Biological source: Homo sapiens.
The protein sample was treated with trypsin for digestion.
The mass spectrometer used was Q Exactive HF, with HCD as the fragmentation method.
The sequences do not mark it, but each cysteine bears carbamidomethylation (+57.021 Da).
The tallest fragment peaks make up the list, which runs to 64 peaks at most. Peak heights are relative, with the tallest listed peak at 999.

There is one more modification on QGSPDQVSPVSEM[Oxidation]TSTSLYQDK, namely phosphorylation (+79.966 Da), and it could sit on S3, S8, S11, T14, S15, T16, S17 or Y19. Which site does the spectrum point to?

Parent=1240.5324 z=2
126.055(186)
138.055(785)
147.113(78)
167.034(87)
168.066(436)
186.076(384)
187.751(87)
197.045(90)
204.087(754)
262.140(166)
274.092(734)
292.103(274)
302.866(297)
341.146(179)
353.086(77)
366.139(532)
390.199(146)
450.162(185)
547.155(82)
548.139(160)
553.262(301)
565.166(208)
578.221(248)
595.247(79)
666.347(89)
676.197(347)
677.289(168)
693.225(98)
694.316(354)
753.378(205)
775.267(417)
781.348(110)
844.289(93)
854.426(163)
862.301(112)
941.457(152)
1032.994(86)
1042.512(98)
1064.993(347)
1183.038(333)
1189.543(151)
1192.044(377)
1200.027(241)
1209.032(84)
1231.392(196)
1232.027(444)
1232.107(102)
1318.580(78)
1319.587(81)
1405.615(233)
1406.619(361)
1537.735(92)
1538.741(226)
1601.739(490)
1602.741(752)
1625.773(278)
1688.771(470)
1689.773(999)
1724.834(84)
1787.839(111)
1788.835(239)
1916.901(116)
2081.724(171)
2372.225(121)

QGS[Phospho]PDQVSPVSEM[Oxidation]TSTSLYQDK, modified at S3. A fit to b5 at 565.166, y15 at 1688.771 and y16 at 1787.839 is obtained with S3 and not with S8. y12 at 1405.615, y14 at 1601.739 and y15 at 1688.771 will fit S3 but will not fit S11. y12 at 1405.615, y14 at 1601.739 and y15 at 1688.771 can be explained by S3 but not by T14.

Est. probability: 0.99
Peak identities:
y1: 147.113
y2: 262.140
y3: 390.199
y4: 553.262
y5: 666.347
y6: 753.378
y7: 854.426
y8: 941.457
y9: 1042.512
y10: 1189.543
y11: 1318.580
y12: 1405.615
y14: 1601.739
y15: 1688.771
y16: 1787.839
b3: 353.086
b5: 565.166
b6: 693.225
y14-CH4SO: 1537.735
b5-H2O: 547.155
b5-NH3: 548.139
b6-H3PO4: 595.247
b6-NH3: 676.197
b7-H3PO4: 694.316
b7-NH3: 775.267
b8-H3PO4: 781.348
b8-NH3: 862.301
prec-NH3 2+: 1232.027
int PDQ: 341.146
y11 M+1: 1319.587
y12 M+1: 1406.619
y14 M+1: 1602.741